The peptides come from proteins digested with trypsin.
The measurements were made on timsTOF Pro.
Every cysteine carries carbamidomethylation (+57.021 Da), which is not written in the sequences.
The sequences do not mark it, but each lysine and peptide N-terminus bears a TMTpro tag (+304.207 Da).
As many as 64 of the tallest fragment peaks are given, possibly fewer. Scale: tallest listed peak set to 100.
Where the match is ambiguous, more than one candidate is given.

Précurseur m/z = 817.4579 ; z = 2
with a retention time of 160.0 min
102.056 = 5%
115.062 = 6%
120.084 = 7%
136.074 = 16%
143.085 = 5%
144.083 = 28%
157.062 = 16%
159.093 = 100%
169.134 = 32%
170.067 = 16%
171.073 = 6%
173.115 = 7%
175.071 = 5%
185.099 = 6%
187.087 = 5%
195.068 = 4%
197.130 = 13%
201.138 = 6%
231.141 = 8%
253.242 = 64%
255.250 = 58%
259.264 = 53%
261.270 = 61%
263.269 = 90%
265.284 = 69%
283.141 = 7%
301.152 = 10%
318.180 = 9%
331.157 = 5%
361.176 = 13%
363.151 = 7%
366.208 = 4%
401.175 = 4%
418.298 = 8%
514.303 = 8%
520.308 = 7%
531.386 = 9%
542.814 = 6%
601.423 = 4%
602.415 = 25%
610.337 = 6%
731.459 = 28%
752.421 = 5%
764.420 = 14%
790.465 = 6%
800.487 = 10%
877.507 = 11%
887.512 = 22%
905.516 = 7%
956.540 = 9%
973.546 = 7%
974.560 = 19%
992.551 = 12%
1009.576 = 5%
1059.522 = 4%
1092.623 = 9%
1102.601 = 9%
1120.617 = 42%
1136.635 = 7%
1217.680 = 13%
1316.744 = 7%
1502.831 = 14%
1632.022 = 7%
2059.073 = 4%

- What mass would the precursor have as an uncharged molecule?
  1632.901 Da, calculated as (m/z − 1.00728) × 2.

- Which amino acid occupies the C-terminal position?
  Leucine or isoleucine, symbol L/I.

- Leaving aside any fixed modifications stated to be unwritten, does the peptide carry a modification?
  No, nothing to report.

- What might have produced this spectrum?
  {"ILAESSSQPVWL": "99%"}

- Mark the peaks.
  y2+ at 318.180 | y4+ at 514.303 | b1+ at 418.298 | b2+ at 531.386 | b3+ at 602.415 | b4+ at 731.459 | b6+ at 905.516 | b7+ at 992.551 | b8+ at 1120.617 | b9+ at 1217.680 | b10+ at 1316.744 | b11+ at 1502.831 | b5-H2O+ at 800.487 | b6-H2O+ at 887.512 | b7-H2O+ at 974.560 | b8-H2O+ at 1102.601 | a8+ at 1092.623 | imm. E at 102.056 | imm. W at 159.093

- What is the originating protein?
  Fatty acid synthase (Fasn, G3GXD7), residues 1424 to 1435 (other genes whose proteins hold it: 1).

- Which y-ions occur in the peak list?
  y2 and y4.